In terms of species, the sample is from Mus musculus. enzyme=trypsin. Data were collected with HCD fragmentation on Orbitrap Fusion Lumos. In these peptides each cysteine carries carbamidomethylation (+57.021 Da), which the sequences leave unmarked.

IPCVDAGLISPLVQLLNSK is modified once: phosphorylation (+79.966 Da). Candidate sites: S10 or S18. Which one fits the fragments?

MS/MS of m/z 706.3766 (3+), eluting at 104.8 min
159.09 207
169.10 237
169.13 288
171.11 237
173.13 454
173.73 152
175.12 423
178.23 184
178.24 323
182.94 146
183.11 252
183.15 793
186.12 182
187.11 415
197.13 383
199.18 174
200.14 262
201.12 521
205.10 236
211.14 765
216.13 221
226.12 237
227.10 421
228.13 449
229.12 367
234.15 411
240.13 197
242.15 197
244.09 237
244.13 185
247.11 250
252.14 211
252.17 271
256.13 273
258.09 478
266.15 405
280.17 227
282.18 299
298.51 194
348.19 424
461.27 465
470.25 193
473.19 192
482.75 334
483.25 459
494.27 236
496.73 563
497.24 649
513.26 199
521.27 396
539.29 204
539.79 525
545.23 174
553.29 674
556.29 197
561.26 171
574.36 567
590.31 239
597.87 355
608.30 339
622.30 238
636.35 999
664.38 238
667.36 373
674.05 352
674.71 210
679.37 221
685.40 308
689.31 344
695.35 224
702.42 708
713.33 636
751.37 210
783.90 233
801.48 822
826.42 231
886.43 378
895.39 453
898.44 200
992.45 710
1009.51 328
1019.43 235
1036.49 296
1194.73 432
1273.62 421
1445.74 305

Take y5+ at 574.36, y6+ at 702.42 and y7+ at 801.48: this evidence fits S10 and not S18. Site = S10; peptide = IPCVDAGLIS(ph)PLVQLLNSK.

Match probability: 99%
Annotated peaks: 183.15 is a2+, 211.14 is b2+, 216.13 is y2-H2O+, 234.15 is y2+, 244.09 is int. DAG, 348.19 is y3+, 461.27 is y4+, 470.25 is b4+, 574.36 is y5+, 685.40 is y6-NH3+, 702.42 is y6+, 713.33 is b7+, 801.48 is y7+, 826.42 is b8+